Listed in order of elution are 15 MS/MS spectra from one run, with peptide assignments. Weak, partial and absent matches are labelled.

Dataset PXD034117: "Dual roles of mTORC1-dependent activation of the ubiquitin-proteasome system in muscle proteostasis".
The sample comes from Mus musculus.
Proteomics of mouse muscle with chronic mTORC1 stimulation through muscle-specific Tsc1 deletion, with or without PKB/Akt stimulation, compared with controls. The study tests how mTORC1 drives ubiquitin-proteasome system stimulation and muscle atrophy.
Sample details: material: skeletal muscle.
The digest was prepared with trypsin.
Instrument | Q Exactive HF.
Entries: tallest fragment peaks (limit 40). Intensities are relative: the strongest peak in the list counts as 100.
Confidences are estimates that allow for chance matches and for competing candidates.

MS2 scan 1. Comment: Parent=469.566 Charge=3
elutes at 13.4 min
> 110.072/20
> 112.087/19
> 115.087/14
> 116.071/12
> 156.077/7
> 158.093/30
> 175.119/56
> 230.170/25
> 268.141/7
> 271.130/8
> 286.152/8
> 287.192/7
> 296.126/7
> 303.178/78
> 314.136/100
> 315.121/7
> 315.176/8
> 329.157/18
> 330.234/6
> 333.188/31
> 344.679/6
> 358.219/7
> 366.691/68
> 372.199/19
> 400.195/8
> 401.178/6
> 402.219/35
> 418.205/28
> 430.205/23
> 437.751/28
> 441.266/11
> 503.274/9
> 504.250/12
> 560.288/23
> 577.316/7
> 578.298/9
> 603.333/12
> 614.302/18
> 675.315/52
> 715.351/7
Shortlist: no reliable match

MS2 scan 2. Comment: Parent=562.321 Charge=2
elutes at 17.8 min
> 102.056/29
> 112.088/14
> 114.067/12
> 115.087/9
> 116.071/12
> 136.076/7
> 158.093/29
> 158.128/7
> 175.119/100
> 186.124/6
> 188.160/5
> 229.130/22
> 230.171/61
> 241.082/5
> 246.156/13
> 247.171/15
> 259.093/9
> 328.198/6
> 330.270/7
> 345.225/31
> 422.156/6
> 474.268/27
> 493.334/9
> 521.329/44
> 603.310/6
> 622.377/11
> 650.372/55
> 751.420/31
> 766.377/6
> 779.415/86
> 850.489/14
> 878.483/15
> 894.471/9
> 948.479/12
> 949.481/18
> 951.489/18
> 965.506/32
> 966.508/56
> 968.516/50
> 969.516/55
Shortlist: no reliable match

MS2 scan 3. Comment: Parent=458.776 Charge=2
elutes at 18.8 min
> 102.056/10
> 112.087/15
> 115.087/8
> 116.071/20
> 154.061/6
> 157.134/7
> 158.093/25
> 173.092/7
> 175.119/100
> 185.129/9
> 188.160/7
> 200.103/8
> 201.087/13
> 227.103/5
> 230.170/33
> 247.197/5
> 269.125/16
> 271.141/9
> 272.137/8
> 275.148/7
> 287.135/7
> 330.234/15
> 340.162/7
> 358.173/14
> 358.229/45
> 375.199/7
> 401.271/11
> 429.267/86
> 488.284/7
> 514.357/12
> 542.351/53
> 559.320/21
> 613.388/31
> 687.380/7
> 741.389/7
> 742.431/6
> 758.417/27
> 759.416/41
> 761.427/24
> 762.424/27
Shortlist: no peptide assigned

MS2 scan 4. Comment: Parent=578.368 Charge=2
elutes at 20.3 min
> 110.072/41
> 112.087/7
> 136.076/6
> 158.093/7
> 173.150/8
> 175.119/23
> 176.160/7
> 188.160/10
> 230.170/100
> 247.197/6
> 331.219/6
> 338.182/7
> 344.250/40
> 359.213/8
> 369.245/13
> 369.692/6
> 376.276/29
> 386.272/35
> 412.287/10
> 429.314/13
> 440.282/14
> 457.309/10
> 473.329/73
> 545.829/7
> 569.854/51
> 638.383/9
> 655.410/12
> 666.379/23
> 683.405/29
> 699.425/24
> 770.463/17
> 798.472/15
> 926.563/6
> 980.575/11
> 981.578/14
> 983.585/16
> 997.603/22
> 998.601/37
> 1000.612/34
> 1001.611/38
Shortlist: no confident match

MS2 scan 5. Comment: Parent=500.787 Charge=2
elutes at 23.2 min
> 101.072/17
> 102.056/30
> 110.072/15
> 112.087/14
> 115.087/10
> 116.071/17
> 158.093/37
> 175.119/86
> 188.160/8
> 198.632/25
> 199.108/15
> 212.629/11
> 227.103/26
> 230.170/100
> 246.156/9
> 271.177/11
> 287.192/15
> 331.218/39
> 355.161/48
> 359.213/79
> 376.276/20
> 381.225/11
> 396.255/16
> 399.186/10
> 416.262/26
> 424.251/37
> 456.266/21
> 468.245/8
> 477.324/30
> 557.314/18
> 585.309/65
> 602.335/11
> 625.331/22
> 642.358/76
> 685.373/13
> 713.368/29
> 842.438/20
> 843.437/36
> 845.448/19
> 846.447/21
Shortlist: unassigned

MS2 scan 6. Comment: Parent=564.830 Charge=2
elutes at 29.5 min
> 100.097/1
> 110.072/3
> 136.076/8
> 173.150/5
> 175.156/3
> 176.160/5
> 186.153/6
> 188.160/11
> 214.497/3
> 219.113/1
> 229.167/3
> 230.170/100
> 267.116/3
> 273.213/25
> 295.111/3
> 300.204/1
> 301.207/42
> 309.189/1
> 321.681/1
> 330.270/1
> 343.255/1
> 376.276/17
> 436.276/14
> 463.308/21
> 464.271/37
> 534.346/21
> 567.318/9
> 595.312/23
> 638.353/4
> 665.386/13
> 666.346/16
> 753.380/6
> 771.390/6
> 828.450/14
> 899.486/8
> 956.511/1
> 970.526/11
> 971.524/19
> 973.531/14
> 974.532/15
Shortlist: not identified

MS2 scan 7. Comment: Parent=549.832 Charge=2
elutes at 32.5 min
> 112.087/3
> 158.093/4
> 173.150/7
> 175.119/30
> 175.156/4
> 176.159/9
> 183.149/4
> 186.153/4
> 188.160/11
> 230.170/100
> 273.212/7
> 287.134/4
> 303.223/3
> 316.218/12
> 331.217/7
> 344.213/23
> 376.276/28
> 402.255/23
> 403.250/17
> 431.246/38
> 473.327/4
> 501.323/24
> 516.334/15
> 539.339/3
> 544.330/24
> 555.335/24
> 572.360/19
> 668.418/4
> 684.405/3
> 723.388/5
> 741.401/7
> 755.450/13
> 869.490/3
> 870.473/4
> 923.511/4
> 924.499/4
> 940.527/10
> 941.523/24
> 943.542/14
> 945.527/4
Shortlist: not identified

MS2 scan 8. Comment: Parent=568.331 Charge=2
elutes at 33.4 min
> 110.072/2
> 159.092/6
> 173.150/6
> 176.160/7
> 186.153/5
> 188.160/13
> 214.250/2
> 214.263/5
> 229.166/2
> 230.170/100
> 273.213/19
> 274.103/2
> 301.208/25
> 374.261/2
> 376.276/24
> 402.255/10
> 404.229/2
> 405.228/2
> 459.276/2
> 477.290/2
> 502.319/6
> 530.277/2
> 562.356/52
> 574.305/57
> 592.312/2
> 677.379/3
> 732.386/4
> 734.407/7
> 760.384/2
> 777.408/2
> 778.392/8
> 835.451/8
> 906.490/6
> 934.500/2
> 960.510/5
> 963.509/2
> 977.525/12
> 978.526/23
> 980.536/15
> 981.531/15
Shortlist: none found

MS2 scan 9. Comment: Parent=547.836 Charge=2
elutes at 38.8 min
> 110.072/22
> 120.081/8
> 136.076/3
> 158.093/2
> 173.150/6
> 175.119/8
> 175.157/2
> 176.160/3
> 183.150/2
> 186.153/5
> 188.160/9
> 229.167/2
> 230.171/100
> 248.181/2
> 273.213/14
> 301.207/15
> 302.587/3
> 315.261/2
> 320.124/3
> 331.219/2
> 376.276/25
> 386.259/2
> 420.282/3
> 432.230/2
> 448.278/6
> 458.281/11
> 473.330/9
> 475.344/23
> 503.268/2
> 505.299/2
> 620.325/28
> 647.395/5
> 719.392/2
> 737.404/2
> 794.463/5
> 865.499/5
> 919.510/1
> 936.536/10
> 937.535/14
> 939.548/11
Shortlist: unassigned

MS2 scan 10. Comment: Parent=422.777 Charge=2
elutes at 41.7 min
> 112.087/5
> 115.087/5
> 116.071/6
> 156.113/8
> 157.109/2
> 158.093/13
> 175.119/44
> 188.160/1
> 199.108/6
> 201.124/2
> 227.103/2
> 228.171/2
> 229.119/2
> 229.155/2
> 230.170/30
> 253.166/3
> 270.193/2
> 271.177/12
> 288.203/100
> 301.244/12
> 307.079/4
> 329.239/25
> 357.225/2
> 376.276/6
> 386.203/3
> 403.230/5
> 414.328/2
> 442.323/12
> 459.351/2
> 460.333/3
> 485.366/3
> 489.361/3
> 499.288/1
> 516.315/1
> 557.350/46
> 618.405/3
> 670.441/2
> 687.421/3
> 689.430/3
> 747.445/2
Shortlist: unassigned

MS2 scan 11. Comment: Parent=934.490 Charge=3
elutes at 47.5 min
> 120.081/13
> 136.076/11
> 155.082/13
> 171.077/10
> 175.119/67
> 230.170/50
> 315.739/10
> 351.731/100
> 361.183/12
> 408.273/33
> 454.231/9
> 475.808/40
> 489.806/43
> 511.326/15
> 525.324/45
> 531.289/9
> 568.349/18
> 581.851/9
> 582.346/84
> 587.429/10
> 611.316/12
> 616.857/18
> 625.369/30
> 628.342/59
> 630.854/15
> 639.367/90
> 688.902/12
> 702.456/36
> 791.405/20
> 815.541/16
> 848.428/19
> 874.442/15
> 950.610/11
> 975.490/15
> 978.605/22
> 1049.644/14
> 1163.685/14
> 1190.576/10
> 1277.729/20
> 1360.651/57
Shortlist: no confident match

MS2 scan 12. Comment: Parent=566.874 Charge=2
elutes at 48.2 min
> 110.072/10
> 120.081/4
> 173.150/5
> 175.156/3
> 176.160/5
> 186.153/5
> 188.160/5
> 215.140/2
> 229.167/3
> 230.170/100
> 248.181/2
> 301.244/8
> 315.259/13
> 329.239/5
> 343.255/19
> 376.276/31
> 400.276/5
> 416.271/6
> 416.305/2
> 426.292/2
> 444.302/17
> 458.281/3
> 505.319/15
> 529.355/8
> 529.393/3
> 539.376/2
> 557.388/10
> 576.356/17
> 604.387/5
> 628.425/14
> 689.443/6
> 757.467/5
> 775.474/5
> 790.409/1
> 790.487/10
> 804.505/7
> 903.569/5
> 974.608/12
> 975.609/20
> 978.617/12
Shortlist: unknown

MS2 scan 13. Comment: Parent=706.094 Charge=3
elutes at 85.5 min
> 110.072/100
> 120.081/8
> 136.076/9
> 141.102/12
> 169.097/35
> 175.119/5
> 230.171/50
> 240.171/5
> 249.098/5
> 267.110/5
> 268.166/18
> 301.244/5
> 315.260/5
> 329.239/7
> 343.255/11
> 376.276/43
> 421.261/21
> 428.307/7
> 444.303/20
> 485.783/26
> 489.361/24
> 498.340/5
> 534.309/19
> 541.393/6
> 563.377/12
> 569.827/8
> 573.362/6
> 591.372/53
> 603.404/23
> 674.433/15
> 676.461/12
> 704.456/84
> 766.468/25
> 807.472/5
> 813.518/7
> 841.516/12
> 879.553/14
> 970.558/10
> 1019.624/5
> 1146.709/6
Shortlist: unidentified

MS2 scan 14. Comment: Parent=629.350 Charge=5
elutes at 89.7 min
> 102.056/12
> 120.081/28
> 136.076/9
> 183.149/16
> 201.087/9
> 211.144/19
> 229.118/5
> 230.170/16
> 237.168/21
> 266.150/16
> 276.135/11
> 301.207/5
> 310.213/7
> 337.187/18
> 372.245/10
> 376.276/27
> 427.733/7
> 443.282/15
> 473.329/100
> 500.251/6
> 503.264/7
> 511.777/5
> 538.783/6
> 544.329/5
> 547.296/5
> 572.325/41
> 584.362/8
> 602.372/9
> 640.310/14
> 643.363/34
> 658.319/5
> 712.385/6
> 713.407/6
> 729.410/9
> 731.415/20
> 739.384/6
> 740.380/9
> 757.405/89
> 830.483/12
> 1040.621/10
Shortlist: no reliable match

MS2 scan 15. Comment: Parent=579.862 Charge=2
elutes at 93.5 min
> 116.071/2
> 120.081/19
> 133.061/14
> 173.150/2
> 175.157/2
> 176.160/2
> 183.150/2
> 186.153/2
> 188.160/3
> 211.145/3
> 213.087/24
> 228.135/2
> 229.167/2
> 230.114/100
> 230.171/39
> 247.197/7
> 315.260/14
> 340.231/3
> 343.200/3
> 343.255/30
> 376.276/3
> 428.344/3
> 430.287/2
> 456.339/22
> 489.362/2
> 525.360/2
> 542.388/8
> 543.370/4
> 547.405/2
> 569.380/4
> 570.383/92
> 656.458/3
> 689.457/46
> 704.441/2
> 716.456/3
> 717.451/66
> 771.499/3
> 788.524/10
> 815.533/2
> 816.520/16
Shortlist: unknown